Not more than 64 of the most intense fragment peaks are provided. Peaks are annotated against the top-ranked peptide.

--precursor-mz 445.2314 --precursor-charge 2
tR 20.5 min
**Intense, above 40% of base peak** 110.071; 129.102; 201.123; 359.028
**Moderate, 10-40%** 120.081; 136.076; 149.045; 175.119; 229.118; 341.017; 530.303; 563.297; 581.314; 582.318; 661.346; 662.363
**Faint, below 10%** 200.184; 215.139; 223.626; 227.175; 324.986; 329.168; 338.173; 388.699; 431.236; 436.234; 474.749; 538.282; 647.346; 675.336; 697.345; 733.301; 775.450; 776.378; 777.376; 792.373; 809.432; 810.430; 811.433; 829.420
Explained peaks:
m/z 175.119: y1
m/z 431.236: y3
m/z 530.303: y4
m/z 661.346: y5
m/z 229.118: b2
m/z 201.123: a2
Rank 1: DIMVQQR (probable)
Theoretical neutral mass: 888.4487 Da | Precursor error: -0.5 ppm | Share of listed intensity explained: 24% | Measured neutral mass: 888.448 Da | Order not shown by the fragments: D1-I2

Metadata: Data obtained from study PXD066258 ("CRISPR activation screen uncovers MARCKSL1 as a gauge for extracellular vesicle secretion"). Biological source: Homo sapiens. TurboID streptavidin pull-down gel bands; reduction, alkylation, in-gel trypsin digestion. Protease used: trypsin. Fragmentation | HCD.